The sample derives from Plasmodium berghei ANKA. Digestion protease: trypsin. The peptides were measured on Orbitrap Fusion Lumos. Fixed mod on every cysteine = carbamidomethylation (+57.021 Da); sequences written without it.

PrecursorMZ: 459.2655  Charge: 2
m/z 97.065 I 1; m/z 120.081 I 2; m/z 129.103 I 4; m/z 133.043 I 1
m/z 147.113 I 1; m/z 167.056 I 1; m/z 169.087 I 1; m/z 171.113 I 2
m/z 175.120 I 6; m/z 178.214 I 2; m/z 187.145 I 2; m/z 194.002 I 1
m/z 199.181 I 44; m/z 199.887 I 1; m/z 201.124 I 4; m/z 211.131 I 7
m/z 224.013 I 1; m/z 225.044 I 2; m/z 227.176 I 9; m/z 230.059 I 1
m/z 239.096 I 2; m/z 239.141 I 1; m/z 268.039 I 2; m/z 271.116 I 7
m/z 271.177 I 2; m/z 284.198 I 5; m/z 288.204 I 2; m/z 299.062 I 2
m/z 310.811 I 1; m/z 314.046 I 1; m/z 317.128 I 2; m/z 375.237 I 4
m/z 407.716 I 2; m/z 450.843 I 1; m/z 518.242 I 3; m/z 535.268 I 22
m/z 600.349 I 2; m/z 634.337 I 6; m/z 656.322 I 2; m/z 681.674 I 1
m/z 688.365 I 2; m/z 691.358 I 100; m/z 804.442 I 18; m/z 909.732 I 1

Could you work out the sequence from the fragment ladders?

The 2+ precursor ion, m/z 459.2655, has neutral mass 916.516 Da.

The y series is read from the C-terminus and starts from water plus a proton (19.018):
y1 175.120: +156.102 = R
y2 288.204: +113.084 = L/I
y3 375.237: +87.033 = S
y4 535.268: +160.031 = C(+57.02)
y5 634.337: +99.069 = V
y6 691.358: +57.021 = G
y7 804.442: +113.084 = L/I
From: last y ion; to: whole peptide (MH+); difference: 113.08 = L/I

b ions, from the N-terminus, starting at a proton (1.007):
b2 227.176: +226.169 = a mass that would fit L/I + L/I
b3 284.198: +57.022 = G

The matched peptide is LLGVCSLR, calculated mass 916.516 Da. The masses do not tell L from I, so that choice is not read from the ladders.

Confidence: 0.99
Ions assigned: {"133.04": "immonium C(cam)", "171.11": "internal LG", "175.12": "y1", "199.18": "a2", "201.12": "internal SL", "227.18": "b2", "271.18": "y2-NH3", "284.20": "b3", "288.20": "y2", "317.13": "internal GVC", "375.24": "y3", "518.24": "y4-NH3", "535.27": "y4", "634.34": "y5", "691.36": "y6", "804.44": "y7"}